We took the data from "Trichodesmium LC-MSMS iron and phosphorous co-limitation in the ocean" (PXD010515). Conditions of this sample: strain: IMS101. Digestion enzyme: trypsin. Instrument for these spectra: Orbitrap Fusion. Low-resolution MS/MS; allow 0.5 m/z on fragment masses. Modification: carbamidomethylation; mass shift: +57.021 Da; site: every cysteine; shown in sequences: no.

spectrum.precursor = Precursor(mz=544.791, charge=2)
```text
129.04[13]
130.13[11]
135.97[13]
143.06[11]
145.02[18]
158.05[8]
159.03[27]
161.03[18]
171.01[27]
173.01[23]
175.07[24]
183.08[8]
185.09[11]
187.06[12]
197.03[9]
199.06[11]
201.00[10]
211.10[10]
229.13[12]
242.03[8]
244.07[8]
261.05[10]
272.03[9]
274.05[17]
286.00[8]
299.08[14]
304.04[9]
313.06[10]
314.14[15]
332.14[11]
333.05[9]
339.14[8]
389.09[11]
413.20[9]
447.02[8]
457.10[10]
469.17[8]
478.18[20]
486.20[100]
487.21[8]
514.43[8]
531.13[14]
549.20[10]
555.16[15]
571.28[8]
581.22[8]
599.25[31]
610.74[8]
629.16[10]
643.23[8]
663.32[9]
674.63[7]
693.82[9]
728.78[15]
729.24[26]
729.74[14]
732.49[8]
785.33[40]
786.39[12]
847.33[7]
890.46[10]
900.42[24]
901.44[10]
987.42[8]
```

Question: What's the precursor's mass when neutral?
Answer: Subtract 1.00728 from the m/z and multiply the result by 2: 1087.567 Da.

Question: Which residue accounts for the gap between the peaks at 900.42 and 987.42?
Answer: Difference 87.00, in line with serine (S) (residue mass 87.03).

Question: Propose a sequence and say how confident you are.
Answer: TSDWLPLTR
Confidence in the match: 99%

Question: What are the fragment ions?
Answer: 158.05 [y1-NH3], 159.03 [Imm-W], 161.03 [a2], 171.01 [b2-H2O], 175.07 [y1], 244.07 [y4^2+], 286.00 [b3-H2O], 304.04 [b3], 389.09 [y3], 469.17 [y4-NH3], 486.20 [y4], 487.21 [y4 M+1], 581.22 [y5-H2O], 599.25 [y5], 785.33 [y6], 786.39 [y6 M+1], 900.42 [y7], 901.44 [y7 M+1], 987.42 [y8]

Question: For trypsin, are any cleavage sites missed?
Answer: None present.

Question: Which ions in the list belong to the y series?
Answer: y1, y3, y4, y5, y6, y7 and y8.

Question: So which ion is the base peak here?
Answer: Identity of m/z 486.20: y4 - the last 4 residues (PLTR), charge 1+.